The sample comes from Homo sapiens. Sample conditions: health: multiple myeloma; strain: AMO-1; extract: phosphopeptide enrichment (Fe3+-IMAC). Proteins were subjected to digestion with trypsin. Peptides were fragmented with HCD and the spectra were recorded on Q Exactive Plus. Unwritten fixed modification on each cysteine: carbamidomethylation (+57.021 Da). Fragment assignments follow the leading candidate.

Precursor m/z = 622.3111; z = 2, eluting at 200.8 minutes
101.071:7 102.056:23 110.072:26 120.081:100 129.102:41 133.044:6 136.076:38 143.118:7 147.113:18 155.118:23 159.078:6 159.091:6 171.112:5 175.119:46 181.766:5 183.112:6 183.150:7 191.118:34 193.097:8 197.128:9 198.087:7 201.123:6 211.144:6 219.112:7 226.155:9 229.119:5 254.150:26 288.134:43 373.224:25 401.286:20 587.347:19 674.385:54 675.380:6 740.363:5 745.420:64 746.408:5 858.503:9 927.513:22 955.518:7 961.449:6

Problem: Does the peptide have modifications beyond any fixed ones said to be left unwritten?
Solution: Yes. To be listed: phosphorylation on S3.

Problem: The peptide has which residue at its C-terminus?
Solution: The residue is arginine (R).

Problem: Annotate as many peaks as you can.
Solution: 120.08 [imm(F)], 159.08 [int(AS)], 175.12 [y1], 191.12 [a2], 201.12 [int(DL-28)], 219.11 [b2], 229.12 [int(DL)], 288.13 [b3-98], 401.29 [y3], 587.35 [y5], 674.39 [y6], 745.42 [y7], 858.50 [y8]

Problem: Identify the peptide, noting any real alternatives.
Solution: AFS(ph)LASADLLR
How sure: near certain, 99%

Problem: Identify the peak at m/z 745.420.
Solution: m/z 745.420 is due to y7, that is, the last 7 residues (ASADLLR), charge 1+.

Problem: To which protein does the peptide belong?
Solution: Protein Daple (CCDC88C, Q9P219), residues 1804 to 1814.

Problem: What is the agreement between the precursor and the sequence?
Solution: The calculated m/z is 622.3078, so the error is +5.4 ppm.

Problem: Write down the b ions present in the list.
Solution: b2.